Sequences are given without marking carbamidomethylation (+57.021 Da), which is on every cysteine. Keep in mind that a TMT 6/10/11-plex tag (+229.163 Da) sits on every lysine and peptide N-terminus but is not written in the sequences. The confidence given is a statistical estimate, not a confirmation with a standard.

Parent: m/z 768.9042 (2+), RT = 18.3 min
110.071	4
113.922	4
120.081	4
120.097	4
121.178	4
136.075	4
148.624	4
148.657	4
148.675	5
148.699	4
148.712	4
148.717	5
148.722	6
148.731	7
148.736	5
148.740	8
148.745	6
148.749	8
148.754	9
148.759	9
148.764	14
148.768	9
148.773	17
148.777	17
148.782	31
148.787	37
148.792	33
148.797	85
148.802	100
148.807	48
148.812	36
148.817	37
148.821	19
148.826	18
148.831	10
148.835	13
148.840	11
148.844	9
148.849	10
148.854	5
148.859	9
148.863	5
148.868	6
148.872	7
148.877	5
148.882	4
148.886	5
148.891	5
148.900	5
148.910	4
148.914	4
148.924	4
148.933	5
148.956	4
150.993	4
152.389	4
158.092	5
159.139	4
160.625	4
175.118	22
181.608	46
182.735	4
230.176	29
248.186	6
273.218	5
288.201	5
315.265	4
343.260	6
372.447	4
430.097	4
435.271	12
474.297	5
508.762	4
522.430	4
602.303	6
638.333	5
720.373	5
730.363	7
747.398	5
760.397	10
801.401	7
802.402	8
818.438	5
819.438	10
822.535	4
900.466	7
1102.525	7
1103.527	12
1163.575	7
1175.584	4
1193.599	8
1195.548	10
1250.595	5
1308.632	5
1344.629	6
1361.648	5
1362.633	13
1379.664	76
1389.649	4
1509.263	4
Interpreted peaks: y1 +R = 175.118, y2 +I = 288.201, y3 +F = 435.271, b3 +DEQ = 602.303, b4 +Q = 730.363, b5 +A = 801.401, b6 +V = 900.466, b8 +SD = 1102.525, y1-NH3 = 158.092, y10-NH3 = 1175.584, prec-NH3^2 = 760.397, imm. F = 120.081
Top hit: DEQQAVSDFIR
Certainty: likely, 65%

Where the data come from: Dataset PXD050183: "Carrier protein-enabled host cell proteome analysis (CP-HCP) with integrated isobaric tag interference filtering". Sample from Escherichia coli. The sample: strain: DH5-alpha; material: cell lysate digest; medium: LB broth. Peptides were generated by digestion with trypsin. Acquired on Orbitrap Fusion with HCD.